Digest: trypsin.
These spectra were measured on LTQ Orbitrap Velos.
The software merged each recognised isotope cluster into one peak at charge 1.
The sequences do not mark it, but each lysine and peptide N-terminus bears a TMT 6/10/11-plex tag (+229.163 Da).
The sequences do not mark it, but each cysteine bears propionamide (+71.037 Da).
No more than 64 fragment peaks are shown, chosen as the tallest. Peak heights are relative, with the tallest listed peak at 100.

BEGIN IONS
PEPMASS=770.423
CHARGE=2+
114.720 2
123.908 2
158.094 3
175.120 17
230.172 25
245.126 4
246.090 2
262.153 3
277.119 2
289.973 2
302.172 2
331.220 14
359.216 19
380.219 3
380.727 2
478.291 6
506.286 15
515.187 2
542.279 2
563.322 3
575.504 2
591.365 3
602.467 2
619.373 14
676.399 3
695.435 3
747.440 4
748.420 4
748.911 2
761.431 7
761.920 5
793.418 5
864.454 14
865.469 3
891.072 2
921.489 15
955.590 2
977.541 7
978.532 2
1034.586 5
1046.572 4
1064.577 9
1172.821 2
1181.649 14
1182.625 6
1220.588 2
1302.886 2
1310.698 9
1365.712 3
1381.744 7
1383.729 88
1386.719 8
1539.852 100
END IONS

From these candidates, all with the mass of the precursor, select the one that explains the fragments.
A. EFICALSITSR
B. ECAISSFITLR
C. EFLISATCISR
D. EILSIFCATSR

The answer is A, EFICALSITSR. Matched b and y ion counts: 15 for A, 4 for B, 9 for C and 5 for D.

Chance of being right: 99%
Fragment matches: 158.094 y1-NH3 | 175.120 y1 | 230.172 intact tag | 245.126 y2-NH3 | 262.153 y2 | 302.172 int SIT | 331.220 a1 | 359.216 b1 | 478.291 a2 | 506.286 b2 | 563.322 y5 | 619.373 b3 | 676.399 y6 | 747.440 y7 | 761.431 precursor-H2O(2+) | 761.920 precursor-NH3(2+) | 793.418 b4 | 864.454 b5 | 921.489 y8 | 977.541 b6 | 1034.586 y9 | 1046.572 b7-H2O | 1064.577 b7 | 1181.649 y10 | 1539.852 precursor